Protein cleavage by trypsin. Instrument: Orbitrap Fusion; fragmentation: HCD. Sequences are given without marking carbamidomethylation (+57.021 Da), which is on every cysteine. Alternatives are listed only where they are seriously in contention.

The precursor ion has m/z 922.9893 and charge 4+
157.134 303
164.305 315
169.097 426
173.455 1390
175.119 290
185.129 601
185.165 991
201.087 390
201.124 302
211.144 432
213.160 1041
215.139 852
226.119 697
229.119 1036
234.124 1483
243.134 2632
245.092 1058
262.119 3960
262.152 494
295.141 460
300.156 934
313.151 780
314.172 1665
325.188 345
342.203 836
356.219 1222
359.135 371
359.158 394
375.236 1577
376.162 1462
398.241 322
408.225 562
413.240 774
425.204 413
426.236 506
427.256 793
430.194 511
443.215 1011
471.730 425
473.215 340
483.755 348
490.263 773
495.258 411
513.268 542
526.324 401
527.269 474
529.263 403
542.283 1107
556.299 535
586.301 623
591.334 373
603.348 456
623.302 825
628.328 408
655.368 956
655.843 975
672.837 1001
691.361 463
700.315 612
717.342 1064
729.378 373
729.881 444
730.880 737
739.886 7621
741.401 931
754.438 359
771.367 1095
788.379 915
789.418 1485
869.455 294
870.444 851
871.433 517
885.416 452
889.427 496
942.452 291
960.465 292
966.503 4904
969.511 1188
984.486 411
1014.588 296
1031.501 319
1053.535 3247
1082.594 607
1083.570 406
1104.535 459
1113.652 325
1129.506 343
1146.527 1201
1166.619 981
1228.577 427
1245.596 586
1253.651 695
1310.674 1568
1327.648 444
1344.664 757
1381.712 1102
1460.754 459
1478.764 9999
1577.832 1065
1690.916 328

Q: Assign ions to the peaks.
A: 175.119 is y1, 262.152 is y2, 375.236 is y3, 490.263 is y4, 603.348 is y5, 869.455 is y7, 966.503 is y8, 483.755 is y8(2+), 1053.535 is y9, 527.269 is y9(2+), 1166.619 is y10, 1253.651 is y11, 1310.674 is y12, 655.843 is y12(2+), 1381.712 is y13, 691.361 is y13(2+), 1478.764 is y14, 739.886 is y14(2+), 1577.832 is y15, 789.418 is y15(2+), 1690.916 is y16, 262.119 is b2, 376.162 is b3, 473.215 is b4, 586.301 is b5, 717.342 is b6, 788.379 is b7, 889.427 is b8, 960.465 is b9, 1031.501 is b10, 1146.527 is b11, 1245.596 is b12, 1344.664 is b13, 1460.754 is y14-H2O, 730.880 is y14-H2O(2+), 245.092 is b2-NH3, 359.135 is b3-NH3, 700.315 is b6-NH3, 942.452 is b9-H2O, 1129.506 is b11-NH3, 1228.577 is b12-NH3, 1327.648 is b13-NH3, 234.124 is a2, 157.134 is int AL-CO, 169.097 is int PA, 185.129 is int AL, 185.165 is int VI-CO, 201.087 is int EA, 201.124 is int SL, 211.144 is int PL, 213.160 is int VI, 215.139 is int LE-CO, 226.119 is int PAG, 229.119 is int VE, 243.134 is int LE, 300.156 is int VEA, 313.151 is int PAGS, 314.172 is int DVV, 325.188 is int NPL, 342.203 is int IVE, 356.219 is int LEI, 359.158 is int TAAD, 413.240 is int IVEA, 426.236 is int PAGSL, 427.256 is int DVVI, 443.215 is int EALE, 513.268 is int PAGSLS

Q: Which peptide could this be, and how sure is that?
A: NFNPLMATAADVVIVEALEIVPAGSLSPEHLDISR
ID confidence: secure